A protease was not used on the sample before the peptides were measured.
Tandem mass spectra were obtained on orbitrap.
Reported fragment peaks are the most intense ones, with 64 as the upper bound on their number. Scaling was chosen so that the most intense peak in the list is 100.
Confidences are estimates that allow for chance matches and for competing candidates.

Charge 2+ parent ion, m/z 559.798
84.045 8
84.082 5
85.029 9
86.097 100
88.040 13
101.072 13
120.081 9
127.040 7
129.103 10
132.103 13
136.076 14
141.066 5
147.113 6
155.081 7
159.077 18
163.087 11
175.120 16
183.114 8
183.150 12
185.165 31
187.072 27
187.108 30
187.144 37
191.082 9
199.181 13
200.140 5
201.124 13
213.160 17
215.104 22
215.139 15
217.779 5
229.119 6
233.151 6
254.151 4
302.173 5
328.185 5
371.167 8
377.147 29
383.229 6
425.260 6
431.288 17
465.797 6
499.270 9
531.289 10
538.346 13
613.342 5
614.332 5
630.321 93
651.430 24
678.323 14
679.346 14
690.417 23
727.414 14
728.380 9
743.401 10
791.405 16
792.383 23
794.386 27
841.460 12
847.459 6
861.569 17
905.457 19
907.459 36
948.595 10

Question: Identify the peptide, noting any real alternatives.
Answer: DVILM[+15.9949]VQER (confidence 99%)

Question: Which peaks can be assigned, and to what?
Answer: 84.045: imm(E-H2O), 86.097: imm(L/I), 88.040: a1, 101.072: imm(Q), 175.120: y1, 187.108: a2, 215.104: b2, 328.185: b3, 531.289: y4, 678.323: y5, 727.414: y6-CH4SO, 791.405: y6

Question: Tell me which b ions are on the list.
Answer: b2 and b3.